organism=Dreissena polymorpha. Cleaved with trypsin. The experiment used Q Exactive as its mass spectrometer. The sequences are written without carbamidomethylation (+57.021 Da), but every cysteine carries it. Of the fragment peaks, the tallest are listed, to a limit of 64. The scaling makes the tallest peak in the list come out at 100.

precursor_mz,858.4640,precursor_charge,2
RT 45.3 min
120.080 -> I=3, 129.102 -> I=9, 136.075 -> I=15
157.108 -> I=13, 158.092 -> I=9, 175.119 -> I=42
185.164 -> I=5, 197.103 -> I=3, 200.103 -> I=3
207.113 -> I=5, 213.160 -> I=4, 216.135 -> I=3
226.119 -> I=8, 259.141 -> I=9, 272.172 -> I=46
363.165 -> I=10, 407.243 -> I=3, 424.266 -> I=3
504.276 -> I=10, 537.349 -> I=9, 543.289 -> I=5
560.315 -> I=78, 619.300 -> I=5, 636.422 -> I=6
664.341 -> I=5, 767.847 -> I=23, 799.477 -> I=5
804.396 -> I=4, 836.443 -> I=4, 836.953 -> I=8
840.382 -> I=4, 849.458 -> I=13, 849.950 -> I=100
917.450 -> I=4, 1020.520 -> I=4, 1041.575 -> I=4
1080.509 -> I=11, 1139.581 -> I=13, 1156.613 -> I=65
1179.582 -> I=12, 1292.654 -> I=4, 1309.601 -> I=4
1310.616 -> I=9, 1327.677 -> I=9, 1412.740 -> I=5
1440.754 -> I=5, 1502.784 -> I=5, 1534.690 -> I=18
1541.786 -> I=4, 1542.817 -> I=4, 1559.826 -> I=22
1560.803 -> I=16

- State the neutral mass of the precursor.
  Multiplying (m/z − 1.00728) by 2 gives a neutral mass of 1714.913 Da.

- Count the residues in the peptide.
  It contains 15 residues.

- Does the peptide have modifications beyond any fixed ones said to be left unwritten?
  No reportable modification.

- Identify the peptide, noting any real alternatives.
  RGPLIVYNQDNGLTR
Match probability: 99%

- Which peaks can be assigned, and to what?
  - Imm-Y, 136.075
- y1-18, 157.108
- y1-17, 158.092
- y1, 175.119
- IV-28 internal, 185.164
- b2-17, 197.103
- IV internal, 213.160
- y2-17, 259.141
- b4-17, 407.243
- b4, 424.266
- b5, 537.349
- y5-17, 543.289
- y5, 560.315
- b6, 636.422
- b12^2, 664.341
- b7, 799.477
- prec-18^2, 849.458
- prec-17^2, 849.950
- y8, 917.450
- b9, 1041.575
- y9, 1080.509
- b10-17, 1139.581
- b10, 1156.613
- y10, 1179.582
- y11, 1292.654
- b12, 1327.677
- b13, 1440.754
- y13, 1502.784
- b14, 1541.786
- y14-17, 1542.817
- y14, 1559.826

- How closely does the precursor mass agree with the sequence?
  Expected m/z 858.4630; deviation +1.2 ppm.

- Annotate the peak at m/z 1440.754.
  mz=1440.754; ion=b13; description=the first 13 residues (RGPLIVYNQDNGL), charge 1+

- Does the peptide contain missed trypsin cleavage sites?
  1, after R1.